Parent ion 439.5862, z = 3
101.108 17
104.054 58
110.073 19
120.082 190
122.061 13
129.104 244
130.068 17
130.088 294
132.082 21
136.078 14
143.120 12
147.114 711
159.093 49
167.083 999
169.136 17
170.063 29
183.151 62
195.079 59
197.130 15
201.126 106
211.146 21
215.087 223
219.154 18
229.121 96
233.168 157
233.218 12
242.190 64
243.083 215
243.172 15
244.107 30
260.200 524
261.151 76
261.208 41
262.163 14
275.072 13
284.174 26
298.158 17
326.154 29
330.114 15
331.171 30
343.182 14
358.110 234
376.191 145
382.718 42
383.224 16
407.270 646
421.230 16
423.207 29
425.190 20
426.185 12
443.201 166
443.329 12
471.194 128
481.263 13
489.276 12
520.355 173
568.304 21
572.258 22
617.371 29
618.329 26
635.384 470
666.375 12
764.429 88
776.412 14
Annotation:
* 147.114 = y(1) +K
* 284.174 = y(2) +H
* 421.230 = y(3) +H
* 568.304 = y(4) +F
* 764.429 = y(6) +PV
* 382.718 = y(6)^2+
* 244.107 = b(2) +WG
* 343.182 = b(3) +V
* 129.104 = y(1)-18
* 130.088 = y(1)-17
* 407.270 = int(VPIP)
* 481.263 = int(PVFH)
* 101.108 = imm(K)
* 110.073 = imm(H)
* 120.082 = imm(F)
* 159.093 = imm(W)
Sequences that fit:
- WGVPIPVFHHK 99%
Formula: C66H93N17O12
Calculated mass: 1315.7190 Da
Precursor mass error: +13.5 ppm
Bond coverage: 7 of 10
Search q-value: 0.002
Protein: Isoleucine--tRNA ligase, mitochondrial (IARS2, Q9NSE4)
Location: 528-538
Specificity: one end was not made by the enzyme

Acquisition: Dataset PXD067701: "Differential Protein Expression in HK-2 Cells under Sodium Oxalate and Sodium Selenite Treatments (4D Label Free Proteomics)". Taxon: Homo sapiens. The peptides come from proteins digested with trypsin. Run on Q Exactive, fragmented with HCD.